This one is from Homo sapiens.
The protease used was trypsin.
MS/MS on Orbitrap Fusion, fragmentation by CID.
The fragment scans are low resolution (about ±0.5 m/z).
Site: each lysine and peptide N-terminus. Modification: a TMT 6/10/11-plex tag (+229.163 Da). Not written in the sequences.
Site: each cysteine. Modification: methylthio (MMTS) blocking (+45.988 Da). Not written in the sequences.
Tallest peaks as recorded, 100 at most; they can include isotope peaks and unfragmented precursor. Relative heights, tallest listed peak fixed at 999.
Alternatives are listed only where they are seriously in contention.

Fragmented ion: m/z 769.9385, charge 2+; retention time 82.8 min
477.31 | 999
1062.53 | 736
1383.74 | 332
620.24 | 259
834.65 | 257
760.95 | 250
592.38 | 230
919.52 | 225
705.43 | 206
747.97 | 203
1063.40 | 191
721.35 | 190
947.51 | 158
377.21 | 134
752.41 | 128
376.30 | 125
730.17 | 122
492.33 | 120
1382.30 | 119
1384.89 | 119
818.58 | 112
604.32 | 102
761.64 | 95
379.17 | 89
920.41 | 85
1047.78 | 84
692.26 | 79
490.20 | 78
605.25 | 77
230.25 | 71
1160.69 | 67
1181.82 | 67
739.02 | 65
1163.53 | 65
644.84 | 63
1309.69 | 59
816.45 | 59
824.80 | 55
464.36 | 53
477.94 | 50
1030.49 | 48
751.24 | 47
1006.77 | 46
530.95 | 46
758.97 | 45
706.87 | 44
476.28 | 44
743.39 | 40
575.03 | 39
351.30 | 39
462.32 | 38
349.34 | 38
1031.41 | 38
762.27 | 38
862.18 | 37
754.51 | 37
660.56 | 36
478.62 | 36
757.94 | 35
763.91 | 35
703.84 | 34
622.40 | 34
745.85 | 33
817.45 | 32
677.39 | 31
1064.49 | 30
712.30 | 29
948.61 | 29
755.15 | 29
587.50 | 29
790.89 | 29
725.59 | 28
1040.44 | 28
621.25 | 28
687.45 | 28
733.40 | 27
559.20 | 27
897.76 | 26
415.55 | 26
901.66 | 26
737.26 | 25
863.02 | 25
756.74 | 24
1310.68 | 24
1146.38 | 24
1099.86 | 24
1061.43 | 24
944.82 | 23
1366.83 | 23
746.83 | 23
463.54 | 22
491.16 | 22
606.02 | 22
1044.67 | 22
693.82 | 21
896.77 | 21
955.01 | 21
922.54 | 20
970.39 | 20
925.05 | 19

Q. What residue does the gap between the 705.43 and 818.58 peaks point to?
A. Gap 113.15: leucine or isoleucine (L/I), residue mass 113.08.

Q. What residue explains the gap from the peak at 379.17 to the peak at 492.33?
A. The spacing of 113.16 matches leucine or isoleucine (L/I), whose residue mass is 113.08.

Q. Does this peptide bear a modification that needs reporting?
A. Negative.

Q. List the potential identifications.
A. CLQTLLDTK
How sure: firm

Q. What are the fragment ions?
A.
376.30	y1
379.17	b1
477.31	y2
492.33	b2
592.38	y3
620.24	b3
621.25	b3 isotope
687.45	y4-H2O
705.43	y4
721.35	b4
760.95	p-H2O++
816.45	b5-H2O
818.58	y5
919.52	y6
920.41	y6 isotope
947.51	b6
948.61	b6 isotope
1047.78	y7
1062.53	b7
1063.40	b7 isotope
1160.69	y8
1163.53	b8

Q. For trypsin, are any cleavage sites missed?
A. There are none.

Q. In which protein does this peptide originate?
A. Stalled ribosome sensor GCN1 (GCN1, Q92616), residues 1595 to 1603.

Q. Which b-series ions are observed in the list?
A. b1, b2, b3, b4, b6, b7 and b8.

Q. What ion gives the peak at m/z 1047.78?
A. The ion observed at m/z 1047.78 is y7. It represents the last 7 residues (QTLLDTK), charge 1+.